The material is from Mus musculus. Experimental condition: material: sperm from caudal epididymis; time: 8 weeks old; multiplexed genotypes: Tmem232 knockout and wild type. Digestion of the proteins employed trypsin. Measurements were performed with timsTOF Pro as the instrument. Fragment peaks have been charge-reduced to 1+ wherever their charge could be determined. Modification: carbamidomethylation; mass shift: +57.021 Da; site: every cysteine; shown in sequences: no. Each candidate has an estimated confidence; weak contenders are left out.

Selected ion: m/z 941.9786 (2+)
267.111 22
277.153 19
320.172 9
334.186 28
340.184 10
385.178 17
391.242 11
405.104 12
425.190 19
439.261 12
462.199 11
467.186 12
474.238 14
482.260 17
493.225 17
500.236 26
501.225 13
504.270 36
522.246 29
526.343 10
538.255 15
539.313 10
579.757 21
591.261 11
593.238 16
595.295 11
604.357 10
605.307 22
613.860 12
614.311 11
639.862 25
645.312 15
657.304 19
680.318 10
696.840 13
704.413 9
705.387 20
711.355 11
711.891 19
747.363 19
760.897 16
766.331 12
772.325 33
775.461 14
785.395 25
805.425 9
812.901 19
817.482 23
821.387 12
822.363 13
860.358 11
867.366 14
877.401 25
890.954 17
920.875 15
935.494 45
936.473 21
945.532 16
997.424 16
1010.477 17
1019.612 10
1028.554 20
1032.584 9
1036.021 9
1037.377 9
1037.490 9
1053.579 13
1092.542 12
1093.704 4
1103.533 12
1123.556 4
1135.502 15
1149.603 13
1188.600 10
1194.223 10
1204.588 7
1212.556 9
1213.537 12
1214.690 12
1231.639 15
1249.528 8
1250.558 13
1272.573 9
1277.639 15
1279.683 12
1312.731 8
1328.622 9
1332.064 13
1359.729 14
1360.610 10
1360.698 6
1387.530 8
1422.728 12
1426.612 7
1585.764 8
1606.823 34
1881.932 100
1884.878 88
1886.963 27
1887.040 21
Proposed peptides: {"IYITDGQM[Oxidation]QLTVLTDR": "90%"}
Chemical formula: C81H135N21O28S; Calculated mass: 1881.9506 Da; Bond coverage: 7 of 15; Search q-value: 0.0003; Protein: Lysosomal alpha-mannosidase (Man2b1, O09159)
Assignments: 504.270 = y4 | 817.482 = y7 | 945.532 = y8 | 1277.639 = y11 | 696.840 = y12 2+ | 747.363 = y13 2+ | 1606.823 = y14 | 277.153 = b2 | 645.312 = b6-H2O